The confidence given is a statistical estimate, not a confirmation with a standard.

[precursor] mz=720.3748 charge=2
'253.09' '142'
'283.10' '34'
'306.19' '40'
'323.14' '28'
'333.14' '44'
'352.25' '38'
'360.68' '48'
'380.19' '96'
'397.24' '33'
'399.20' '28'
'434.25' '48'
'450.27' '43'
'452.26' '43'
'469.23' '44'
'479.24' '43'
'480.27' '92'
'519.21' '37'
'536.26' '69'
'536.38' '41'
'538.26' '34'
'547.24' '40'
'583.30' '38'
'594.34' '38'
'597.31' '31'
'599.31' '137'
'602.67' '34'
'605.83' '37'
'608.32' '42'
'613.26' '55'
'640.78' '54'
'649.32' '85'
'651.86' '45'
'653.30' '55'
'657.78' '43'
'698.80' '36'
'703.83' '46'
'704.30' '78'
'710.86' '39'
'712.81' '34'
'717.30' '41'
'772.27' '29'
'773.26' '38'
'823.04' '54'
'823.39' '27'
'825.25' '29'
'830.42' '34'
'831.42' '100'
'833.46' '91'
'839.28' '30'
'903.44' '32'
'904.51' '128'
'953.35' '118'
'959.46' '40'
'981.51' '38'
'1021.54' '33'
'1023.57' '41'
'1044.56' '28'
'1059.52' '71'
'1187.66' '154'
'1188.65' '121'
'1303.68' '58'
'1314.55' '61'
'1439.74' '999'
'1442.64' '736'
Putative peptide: HDPSVIAIAGSSSAK 99%
Modified residues: none
Monoisotopic mass: 1438.7416 Da
Precursor mass error: -4.6 ppm
Bonds covered: 7 of 14
Protein: Nuclear pore complex protein Nup160 (Nup160, Q9Z0W3)
Position in protein: 1165-1179
Taxon: Mus musculus
Precursor neutral mass: 1438.735 Da
Residues the ladder does not order: P3-V5, A7-I8, S11-K15
Ions assigned: 1439.74: prec | 1187.66: y13 | 253.09: b2 | 904.51: y10 | 833.46: b8 | 649.32: b6 | 536.26: y6 | 651.86: y14++ | 479.24: y5 | 594.34: y13++

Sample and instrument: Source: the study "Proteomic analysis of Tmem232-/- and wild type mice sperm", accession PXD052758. The biological source of the sample is Mus musculus. Sample details: material: sperm from caudal epididymis; time: 8 weeks old; multiplexed genotypes: Tmem232 knockout and wild type. Digested with trypsin. The mass spectrometer was timsTOF Pro. Fragments with a clear isotope pattern were recalculated as singly charged ions.